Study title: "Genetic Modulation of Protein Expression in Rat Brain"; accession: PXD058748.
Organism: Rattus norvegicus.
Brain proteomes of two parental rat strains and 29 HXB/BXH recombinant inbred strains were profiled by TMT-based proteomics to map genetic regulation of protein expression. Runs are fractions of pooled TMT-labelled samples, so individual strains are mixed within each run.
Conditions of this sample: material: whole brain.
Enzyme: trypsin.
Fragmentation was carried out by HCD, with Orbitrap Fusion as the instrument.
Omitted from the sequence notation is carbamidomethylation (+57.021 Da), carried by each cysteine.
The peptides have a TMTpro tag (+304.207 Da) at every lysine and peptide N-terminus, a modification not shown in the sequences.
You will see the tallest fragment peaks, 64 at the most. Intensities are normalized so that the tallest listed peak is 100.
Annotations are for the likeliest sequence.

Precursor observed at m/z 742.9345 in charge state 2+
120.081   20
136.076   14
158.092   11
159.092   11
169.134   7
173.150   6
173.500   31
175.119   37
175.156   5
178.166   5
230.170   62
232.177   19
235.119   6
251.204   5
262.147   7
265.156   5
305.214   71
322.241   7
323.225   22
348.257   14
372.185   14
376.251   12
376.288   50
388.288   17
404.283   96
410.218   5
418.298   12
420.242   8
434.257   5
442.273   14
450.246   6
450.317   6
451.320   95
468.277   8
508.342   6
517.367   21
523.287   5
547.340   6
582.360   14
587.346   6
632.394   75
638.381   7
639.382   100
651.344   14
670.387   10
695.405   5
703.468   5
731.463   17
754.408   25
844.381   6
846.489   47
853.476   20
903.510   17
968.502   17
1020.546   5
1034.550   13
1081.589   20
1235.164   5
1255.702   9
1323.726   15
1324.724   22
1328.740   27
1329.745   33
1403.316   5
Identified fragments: 451.320 y1, 582.360 y2, 639.382 y3, 754.408 y4, 853.476 y5, 968.502 y6, 1081.589 y7, 404.283 b1, 517.367 b2, 632.394 b3, 731.463 b4, 846.489 b5, 903.510 b6, 1034.550 b7, 376.288 a1, 703.468 a4, 305.214 tag ion
Sequences that fit:
- VLDVDGMK (confidence 0.99)
Mods: only the fixed ones
Formula: C53[13C]14H115N11[15N]4O19S
Theoretical neutral mass: 1483.8565 Da
Cleavages seen: 7 of 7
Precursor neutral mass: 1483.854 Da
Residues whose order the peaks leave open: none